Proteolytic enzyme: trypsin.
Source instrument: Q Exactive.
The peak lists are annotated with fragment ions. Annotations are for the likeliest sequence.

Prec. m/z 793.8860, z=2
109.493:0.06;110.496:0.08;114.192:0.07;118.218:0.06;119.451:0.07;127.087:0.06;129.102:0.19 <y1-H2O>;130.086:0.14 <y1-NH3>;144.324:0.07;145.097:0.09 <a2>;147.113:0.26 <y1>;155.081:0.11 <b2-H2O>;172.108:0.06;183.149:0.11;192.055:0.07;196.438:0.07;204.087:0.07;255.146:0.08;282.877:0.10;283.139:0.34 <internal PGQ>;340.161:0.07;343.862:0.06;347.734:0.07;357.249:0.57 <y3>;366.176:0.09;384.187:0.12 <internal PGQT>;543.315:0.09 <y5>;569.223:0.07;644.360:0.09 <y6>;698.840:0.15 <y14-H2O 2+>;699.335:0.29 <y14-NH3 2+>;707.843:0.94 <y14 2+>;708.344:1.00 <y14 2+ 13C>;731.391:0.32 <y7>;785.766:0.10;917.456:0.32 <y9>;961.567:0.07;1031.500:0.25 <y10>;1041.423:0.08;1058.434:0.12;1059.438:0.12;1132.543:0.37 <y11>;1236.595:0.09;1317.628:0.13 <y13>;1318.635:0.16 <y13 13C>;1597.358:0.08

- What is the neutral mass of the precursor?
  The expression (m/z − 1.00728) × 2 evaluates to 1585.757 Da.

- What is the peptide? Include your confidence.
  - TAPGQTNGESTGEPIK 99%

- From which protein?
  AP-1 complex subunit gamma (AP1G2, A0A671XF13), residues 595 to 610.

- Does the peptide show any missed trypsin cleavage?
  No missed sites.

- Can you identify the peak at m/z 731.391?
  The signal at m/z 731.391 is annotated y7: the last 7 residues (STGEPIK), charge 1+.

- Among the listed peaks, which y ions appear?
  y1, y3, y5, y6, y7, y9, y10, y11, y13 and y14.